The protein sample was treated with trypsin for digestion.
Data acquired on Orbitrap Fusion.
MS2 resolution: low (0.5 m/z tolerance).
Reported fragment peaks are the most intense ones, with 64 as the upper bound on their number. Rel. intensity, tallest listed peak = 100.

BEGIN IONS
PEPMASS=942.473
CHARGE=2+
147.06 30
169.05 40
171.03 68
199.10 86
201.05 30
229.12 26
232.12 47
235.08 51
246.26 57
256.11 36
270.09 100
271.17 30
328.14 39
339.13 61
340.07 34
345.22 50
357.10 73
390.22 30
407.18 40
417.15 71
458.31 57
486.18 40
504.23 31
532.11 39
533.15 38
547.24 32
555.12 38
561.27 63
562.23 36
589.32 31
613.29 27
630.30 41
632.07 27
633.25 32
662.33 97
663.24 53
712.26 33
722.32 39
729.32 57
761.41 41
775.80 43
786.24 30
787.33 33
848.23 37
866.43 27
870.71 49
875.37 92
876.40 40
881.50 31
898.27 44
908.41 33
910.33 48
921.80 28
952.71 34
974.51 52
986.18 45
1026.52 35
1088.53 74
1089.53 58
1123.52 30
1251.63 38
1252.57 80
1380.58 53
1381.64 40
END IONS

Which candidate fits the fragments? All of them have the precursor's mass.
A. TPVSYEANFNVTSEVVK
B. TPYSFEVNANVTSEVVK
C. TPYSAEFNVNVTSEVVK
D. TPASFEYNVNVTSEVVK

D. The matched b and y ions number 9 for A, 9 for B, 12 for C and 18 for D.

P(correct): 99%
Assignments: {"147.06": "y1", "171.03": "a2", "199.10": "b2", "229.12": "y2-NH3", "246.26": "y2", "270.09": "b3", "339.13": "b4-H2O", "345.22": "y3", "357.10": "b4", "486.18": "b5-H2O", "504.23": "b5", "561.27": "y5", "633.25": "b6", "662.33": "y6", "663.24": "y6+i", "761.41": "y7", "875.37": "y8", "876.40": "y8+i", "910.33": "b8", "974.51": "y9", "1088.53": "y10", "1089.53": "y10+i", "1123.52": "b10", "1251.63": "y11", "1380.58": "y12", "1381.64": "y12+i"}